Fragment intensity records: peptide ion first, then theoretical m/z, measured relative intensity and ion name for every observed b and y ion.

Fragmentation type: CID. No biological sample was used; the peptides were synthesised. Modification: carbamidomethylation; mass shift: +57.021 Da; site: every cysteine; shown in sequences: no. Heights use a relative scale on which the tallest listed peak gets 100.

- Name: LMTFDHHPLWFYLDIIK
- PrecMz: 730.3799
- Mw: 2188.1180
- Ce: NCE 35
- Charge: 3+
245.132(3.00%) (b2);
260.197(1.00%) (y2);
346.180(3.00%) (b3);
373.281(6.00%) (y3);
488.308(3.00%) (y4);
490.226(4.00%) (b8 2+);
546.768(18.01%) (b9 2+);
549.305(1.00%) (y8 2+);
601.392(5.00%) (y5);
608.275(3.00%) (b5);
639.808(13.00%) (b10 2+);
654.374(29.00%) (y10 2+);
713.342(18.01%) (b11 2+);
722.903(3.00%) (y11 2+);
745.334(1.00%) (b6);
764.455(13.00%) (y6);
791.432(18.01%) (y12 2+);
794.874(6.00%) (b12 2+);
848.946(5.00%) (y13 2+);
851.416(2.00%) (b13 2+);
882.393(16.00%) (b7);
908.929(29.00%) (b14 2+);
911.524(25.00%) (y7);
922.480(16.00%) (y14 2+);
965.471(13.00%) (b15 2+);
973.004(100.00%) (y15 2+);
1022.013(7.00%) (b16 2+);
1038.524(10.00%) (y16 2+);
1092.530(2.00%) (b9);
1097.603(29.00%) (y8);
1210.687(3.00%) (y9);
1278.609(1.00%) (b10);
1307.740(9.00%) (y10)

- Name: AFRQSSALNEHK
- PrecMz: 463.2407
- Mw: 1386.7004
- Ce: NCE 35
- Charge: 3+
147.113(6.00%) (y1);
219.113(3.00%) (b2);
252.140(3.00%) (b4 2+);
264.132(12.00%) (y4 2+);
284.172(14.00%) (y2);
295.656(5.00%) (b5 2+);
320.674(37.01%) (y5 2+);
339.172(10.00%) (b6 2+);
356.193(35.01%) (y6 2+);
375.214(25.00%) (b3);
399.709(16.00%) (y7 2+);
413.214(16.00%) (y3);
431.233(13.00%) (b8 2+);
443.225(12.00%) (y8 2+);
488.254(3.00%) (b9 2+);
503.272(11.00%) (b4);
507.254(2.00%) (y9 2+);
527.257(100.00%) (y4);
552.775(9.00%) (b10 2+);
585.305(29.00%) (y10 2+);
590.305(11.00%) (b5);
621.305(36.01%) (b11 2+);
640.341(72.02%) (y5);
658.839(22.00%) (y11 2+);
677.337(24.00%) (b6);
711.378(41.99%) (y6);
748.374(58.98%) (b7);
798.410(7.00%) (y7);
861.458(7.00%) (b8);
885.442(1.00%) (y8);
975.501(1.00%) (b9);
1104.543(4.00%) (b10)

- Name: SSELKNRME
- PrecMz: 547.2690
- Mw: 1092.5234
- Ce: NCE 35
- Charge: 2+
175.071(7.00%) (b2);
279.101(9.00%) (y2);
304.114(33.01%) (b3);
330.172(3.00%) (b6 2+);
339.174(8.00%) (y5 2+);
395.716(54.00%) (y6 2+);
408.222(37.99%) (b7 2+);
417.198(20.00%) (b4);
435.202(50.00%) (y3);
460.237(7.00%) (y7 2+);
473.742(39.99%) (b8 2+);
503.753(26.00%) (y8 2+);
549.245(2.00%) (y4);
659.336(9.00%) (b6);
677.340(100.00%) (y5);
790.424(54.00%) (y6);
815.437(10.00%) (b7);
919.467(10.00%) (y7);
946.477(2.00%) (b8)

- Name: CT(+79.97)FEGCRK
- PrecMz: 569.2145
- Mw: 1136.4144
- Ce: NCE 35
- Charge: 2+
398.692(2.00%) (y6 2+);
520.266(100.00%) (y4);
649.309(1.00%) (y5);
796.377(2.00%) (y6)

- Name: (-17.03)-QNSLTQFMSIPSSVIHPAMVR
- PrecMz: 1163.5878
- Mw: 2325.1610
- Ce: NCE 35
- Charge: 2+
405.228(1.00%) (y3);
426.198(4.00%) (b4);
476.265(2.00%) (y4);
527.246(10.00%) (b5);
573.318(25.00%) (y5);
655.305(7.00%) (b6);
710.377(20.00%) (y6);
802.373(60.01%) (b7);
823.461(8.00%) (y7);
900.468(2.00%) (y16 2+);
922.529(4.00%) (y8);
933.413(11.00%) (b8);
1007.534(1.00%) (y18 2+);
1009.561(3.00%) (y9);
1020.445(4.00%) (b9);
1051.050(1.00%) (y19 2+);
1096.593(3.00%) (y10);
1133.530(5.00%) (b10);
1193.646(100.00%) (y11);
1306.730(8.00%) (y12);
1393.762(11.00%) (y13);
1524.802(4.00%) (y14);
1671.871(1.00%) (y15);
1753.858(6.00%) (b16)

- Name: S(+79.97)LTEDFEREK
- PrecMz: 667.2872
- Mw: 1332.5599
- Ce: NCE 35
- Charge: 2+
276.155(2.00%) (y2);
281.090(2.00%) (b2);
382.137(4.00%) (b3);
412.201(1.00%) (y6 2+);
432.257(28.00%) (y3);
476.722(7.00%) (y7 2+);
511.180(3.00%) (b4);
527.246(100.00%) (y8 2+);
561.299(8.00%) (y4);
583.788(74.02%) (y9 2+);
626.207(6.00%) (b5);
708.367(50.00%) (y5);
823.394(25.00%) (y6);
902.318(1.00%) (b7);
952.437(14.00%) (y7);
1053.485(3.00%) (y8);
1058.419(2.00%) (b8);
1187.462(6.00%) (b9)